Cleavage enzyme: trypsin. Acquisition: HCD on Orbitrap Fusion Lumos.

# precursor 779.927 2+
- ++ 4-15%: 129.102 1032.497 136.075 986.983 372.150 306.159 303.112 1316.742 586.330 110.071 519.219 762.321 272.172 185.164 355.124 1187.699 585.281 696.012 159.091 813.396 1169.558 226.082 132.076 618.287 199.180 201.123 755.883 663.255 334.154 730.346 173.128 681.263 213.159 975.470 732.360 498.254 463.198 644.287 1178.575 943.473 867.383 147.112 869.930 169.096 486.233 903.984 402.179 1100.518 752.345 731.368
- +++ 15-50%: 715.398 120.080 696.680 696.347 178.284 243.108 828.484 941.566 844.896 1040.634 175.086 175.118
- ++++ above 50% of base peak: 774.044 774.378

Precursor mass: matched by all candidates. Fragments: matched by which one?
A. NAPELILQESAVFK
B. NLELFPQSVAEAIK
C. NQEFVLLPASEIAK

NQEFVLLPASEIAK, option C. Matched b and y ions by option: 1 for A, 1 for B and 12 for C.

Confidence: 99%
Fragment ions: imm(F) = 120.080, y1-H2O = 129.102, y1 = 147.112, y2-NH3 = 201.123, b2-NH3 = 226.082, b2 = 243.108, b3-NH3 = 355.124, b3 = 372.150, int PASEI = 498.254, b4 = 519.219, b5 = 618.287, y7 = 715.398, b6 = 731.368, y8 = 828.484, y9 = 941.566, y10 = 1040.634, y11 = 1187.699, y12 = 1316.742